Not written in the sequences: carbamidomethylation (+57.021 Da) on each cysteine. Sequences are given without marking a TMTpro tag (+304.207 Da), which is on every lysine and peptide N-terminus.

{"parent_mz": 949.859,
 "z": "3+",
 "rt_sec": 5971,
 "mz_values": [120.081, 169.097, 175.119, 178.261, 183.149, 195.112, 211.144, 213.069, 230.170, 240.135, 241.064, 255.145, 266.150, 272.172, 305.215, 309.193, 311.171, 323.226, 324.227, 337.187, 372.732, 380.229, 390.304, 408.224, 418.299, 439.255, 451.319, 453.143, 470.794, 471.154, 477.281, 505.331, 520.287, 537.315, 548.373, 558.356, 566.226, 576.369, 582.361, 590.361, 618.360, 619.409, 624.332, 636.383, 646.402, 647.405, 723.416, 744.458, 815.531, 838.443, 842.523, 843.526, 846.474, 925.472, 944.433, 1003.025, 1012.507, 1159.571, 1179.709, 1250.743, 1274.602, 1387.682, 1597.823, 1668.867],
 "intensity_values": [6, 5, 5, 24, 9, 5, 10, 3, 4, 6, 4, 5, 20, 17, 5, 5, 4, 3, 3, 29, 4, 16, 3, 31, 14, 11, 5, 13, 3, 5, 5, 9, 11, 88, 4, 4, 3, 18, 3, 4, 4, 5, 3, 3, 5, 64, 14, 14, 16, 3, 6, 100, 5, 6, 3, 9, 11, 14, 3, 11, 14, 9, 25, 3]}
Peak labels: 175.119 is y1 +R | 272.172 is y2 +P | 537.315 is y5 +PPA | 636.383 is y6 +V | 723.416 is y7 +S | 838.443 is y8 +D | 925.472 is y9 +S | 1012.507 is y10 +S | 1159.571 is y11 +F | 1274.602 is y12 +D | 1387.682 is y13 +L | 1597.823 is y15 +PL | 1668.867 is y16 +A | 1003.025 is y20++ | 418.299 is b1 +L | 505.331 is b2 +S | 576.369 is b3 +A | 647.405 is b4 +A | 744.458 is b5 +P | 843.526 is b6 +V | 1179.709 is b10 | 1250.743 is b11 +A | 255.145 is y2-NH3 | 520.287 is y5-NH3 | 558.356 is b3-H2O | 390.304 is a1 | 548.373 is a3 | 619.409 is a4 | 815.531 is a6 | 169.097 is int AP | 183.149 is int PL-CO | 195.112 is int PP | 211.144 is int PL | 240.135 is int AAP | 266.150 is int PPA | 311.171 is int PAAA | 324.227 is int PLL | 337.187 is int PPAA | 408.224 is int PPAAA | 439.255 is int PLLD | 120.081 is F immonium | 305.215 is tag ion
First choice: LSAAPVPPAAAPLLDFSSDSVPPAPR
Confidence in the match: almost certain, 99%
Calculated monoisotopic mass: 2846.5503 Da
Share of listed intensity explained: 83%
Bonds covered: 19 of 25
Source protein: Reticulon-4 (Rtn4, Q99P72)
Organism: Mus musculus
Observed mass: 2846.555 Da
Residues the ladder does not order: P7-A10, P12-L13, P22-A24

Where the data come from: Sample origin: Mus musculus. The sample: material: heart. For digestion, trypsin was used. The mass spectrometer used was Orbitrap Fusion Lumos, with HCD as the fragmentation method.